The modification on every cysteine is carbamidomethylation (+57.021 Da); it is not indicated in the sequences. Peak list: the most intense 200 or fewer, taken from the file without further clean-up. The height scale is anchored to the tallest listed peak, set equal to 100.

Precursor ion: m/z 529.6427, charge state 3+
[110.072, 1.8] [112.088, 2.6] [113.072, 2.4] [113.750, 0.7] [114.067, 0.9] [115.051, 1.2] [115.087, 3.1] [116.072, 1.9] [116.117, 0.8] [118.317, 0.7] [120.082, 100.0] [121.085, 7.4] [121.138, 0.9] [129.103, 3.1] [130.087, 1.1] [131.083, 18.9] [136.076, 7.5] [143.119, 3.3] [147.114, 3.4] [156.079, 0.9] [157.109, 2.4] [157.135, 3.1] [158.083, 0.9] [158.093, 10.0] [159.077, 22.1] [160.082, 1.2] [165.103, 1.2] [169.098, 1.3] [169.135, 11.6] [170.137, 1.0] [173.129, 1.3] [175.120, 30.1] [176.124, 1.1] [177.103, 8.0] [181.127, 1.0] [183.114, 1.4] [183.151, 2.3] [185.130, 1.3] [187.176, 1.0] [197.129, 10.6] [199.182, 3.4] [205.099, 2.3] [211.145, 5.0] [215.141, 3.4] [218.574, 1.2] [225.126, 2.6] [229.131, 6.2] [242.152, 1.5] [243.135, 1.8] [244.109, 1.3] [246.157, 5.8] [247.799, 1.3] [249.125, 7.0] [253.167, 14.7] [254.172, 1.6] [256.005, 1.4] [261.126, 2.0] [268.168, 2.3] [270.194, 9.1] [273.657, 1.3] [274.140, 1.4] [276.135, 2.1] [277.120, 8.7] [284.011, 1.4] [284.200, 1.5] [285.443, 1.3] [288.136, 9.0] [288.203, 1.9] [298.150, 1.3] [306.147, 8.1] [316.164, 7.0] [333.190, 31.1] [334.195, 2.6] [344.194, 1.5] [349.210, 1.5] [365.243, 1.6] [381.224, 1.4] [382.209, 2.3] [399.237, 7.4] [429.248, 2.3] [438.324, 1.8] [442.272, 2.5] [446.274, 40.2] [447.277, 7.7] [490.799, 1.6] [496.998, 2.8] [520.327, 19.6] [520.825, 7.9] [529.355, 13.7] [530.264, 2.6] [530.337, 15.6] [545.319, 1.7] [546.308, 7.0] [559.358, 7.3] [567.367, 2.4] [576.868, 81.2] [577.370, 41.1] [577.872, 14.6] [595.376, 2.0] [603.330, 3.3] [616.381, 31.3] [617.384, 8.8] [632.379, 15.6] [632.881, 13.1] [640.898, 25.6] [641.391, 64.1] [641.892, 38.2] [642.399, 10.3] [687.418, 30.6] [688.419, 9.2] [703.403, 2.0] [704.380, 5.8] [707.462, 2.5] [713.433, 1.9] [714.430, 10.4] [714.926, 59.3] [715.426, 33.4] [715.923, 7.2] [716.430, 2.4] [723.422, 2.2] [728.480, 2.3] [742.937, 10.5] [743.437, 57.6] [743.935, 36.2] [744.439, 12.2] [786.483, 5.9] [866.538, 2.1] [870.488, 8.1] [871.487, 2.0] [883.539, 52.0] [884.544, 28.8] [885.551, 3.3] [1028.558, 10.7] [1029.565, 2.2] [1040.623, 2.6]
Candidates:
1) TGFQ[Deamidated]LRPVAGLLSAR: 99%
Modifications: deamidation on Q4
Calculated mass: 1585.8940 Da
Matched intensity: 83%
Bond coverage: 14 of 14
Protein: Tyrosine 3-monooxygenase (TH, P07101)
Position in protein: 314-328
Precursor neutral mass: 1585.906 Da
Order taken from the database: none
Ion assignments: 112.088 = R-NH3 immonium, 120.082 = F immonium, 121.085 = F immonium iso1, 131.083 = a_2, 157.109 = y_1-H2O, 158.093 = y_1-NH3, 159.077 = b_2, 160.082 = b_2 iso1, 169.135 = internal PV-CO, 170.137 = internal PV-CO iso1, 175.120 = y_1, 176.124 = y_1 iso1, 177.103 = internal GF-CO, 197.129 = internal PV, 205.099 = internal GF, 215.141 = internal Q[Deamidated]L-CO, 229.131 = y_2-NH3, 242.152 = internal AGL, 243.135 = internal Q[Deamidated]L, 246.157 = y_2, 249.125 = internal FQ[Deamidated]-CO, 268.168 = internal PVA, 270.194 = internal LR, 277.120 = internal FQ[Deamidated], 284.200 = internal GLL, 288.136 = b_3-H2O, 306.147 = b_3, 316.164 = y_3-NH3, 333.190 = y_3, 334.195 = y_3 iso1, 399.237 = internal Q[Deamidated]LR, 429.248 = y_4-NH3, 442.272 = y_9 2+, 446.274 = y_4, 447.277 = y_4 iso1, 520.327 = y_10 2+, 520.825 = y_10 2+ iso1, 546.308 = internal FQ[Deamidated]LR, 559.358 = y_5, 576.868 = y_11 2+, 577.370 = y_11 2+ iso1, 577.872 = y_11 2+ iso2, 616.381 = y_6, 617.384 = y_6 iso1, 632.379 = y_12-H2O 2+, 632.881 = y_12-H2O 2+ iso1, 641.391 = y_12 2+, 641.892 = y_12 2+ iso1, 642.399 = y_12 2+ iso2, 687.418 = y_7, 688.419 = y_7 iso1, 704.380 = b_6, 714.926 = y_13 2+, 715.426 = y_13 2+ iso1, 715.923 = y_13 2+ iso2, 716.430 = y_13 2+ iso3, 743.437 = y_14 2+, 743.935 = y_14 2+ iso1, 744.439 = y_14 2+ iso2, 786.483 = y_8, 883.539 = y_9, 884.544 = y_9 iso1, 885.551 = y_9 iso2, 1028.558 = b_10, 1029.565 = b_10 iso1

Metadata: The sample is from Homo sapiens. Proteins were subjected to digestion with trypsin. The spectra were recorded with HCD fragmentation.